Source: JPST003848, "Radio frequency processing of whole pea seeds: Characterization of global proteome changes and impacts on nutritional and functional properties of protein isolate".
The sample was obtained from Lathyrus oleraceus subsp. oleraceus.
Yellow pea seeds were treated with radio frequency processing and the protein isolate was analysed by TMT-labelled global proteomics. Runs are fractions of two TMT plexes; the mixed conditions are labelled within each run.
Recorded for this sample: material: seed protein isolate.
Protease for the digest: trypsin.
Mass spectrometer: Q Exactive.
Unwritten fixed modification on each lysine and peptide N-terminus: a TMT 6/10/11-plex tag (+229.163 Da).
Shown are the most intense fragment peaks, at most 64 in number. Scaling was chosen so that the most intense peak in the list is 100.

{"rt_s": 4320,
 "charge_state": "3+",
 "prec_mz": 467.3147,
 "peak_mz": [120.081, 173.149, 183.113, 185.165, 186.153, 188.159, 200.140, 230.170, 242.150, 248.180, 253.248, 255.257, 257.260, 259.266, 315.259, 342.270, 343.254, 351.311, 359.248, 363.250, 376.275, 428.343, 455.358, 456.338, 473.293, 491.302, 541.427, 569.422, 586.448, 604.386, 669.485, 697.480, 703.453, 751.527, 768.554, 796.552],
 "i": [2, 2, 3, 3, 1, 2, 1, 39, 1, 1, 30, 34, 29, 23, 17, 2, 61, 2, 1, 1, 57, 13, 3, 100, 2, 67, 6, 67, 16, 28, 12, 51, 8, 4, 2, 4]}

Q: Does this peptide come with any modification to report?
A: No modifications to list.

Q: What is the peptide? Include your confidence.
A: LILQVIDK, confident, 99%

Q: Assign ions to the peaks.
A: 230.170: intact tag | 242.150: internal LQ | 315.259: a1 | 343.254: b1 | 359.248: y1-NH3 | 376.275: y1 | 428.343: a2 | 456.338: b2 | 473.293: y2-H2O | 491.302: y2 | 541.427: a3 | 569.422: b3 | 604.386: y3 | 669.485: a4 | 697.480: b4 | 703.453: y4 | 768.554: a5 | 796.552: b5

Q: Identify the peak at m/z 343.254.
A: The annotation at m/z 343.254 is b1, which stands for the first residue (L), charge 1+.

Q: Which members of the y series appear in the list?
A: y1, y2, y3 and y4.